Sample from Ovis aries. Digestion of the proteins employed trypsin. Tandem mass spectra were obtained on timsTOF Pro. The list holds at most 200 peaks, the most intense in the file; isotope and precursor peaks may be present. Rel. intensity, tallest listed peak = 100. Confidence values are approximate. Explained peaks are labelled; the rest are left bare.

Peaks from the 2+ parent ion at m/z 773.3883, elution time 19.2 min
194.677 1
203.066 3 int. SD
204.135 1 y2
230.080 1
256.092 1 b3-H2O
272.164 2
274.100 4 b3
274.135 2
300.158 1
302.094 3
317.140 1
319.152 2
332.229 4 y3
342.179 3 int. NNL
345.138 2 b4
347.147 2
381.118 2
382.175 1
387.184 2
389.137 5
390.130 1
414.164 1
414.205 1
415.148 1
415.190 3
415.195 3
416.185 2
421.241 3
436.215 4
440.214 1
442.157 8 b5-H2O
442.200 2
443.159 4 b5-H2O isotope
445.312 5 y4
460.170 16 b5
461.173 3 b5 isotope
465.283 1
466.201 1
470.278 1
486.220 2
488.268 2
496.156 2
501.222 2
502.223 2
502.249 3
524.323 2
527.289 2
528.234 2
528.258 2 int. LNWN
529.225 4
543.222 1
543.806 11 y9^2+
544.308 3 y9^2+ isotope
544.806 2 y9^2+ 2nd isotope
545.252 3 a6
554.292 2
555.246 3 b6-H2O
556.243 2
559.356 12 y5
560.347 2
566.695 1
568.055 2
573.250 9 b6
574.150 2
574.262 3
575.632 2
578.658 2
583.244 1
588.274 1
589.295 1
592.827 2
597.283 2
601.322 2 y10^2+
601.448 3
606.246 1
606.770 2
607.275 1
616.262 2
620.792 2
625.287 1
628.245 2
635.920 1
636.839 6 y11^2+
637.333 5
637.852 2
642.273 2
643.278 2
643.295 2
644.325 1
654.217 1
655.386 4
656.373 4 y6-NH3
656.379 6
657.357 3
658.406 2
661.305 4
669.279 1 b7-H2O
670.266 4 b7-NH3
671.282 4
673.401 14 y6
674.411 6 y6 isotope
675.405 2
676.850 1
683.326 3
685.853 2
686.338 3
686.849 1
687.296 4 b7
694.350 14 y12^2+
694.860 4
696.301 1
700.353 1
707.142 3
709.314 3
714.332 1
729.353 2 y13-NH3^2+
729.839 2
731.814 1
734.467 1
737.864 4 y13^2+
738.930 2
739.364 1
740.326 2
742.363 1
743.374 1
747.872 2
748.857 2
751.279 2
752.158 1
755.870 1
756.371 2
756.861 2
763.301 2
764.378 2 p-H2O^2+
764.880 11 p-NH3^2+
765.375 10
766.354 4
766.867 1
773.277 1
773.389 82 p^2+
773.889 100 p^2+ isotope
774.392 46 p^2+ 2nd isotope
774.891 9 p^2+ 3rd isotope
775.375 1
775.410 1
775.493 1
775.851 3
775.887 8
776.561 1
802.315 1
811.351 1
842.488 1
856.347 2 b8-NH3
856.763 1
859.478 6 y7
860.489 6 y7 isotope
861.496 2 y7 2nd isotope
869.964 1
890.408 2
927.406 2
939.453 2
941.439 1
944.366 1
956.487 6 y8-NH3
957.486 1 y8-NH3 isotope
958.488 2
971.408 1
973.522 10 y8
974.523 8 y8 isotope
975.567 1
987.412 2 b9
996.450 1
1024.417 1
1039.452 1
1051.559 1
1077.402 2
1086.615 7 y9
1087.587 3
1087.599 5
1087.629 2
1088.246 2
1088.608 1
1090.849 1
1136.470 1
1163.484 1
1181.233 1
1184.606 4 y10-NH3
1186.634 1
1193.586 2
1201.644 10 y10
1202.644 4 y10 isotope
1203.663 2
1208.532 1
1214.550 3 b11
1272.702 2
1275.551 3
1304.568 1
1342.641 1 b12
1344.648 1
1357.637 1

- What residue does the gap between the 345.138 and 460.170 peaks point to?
  Delta = 115.032; match: aspartate (D) (residue mass 115.027).

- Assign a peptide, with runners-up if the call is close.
  ASDADLNWNNLKGK [0.99]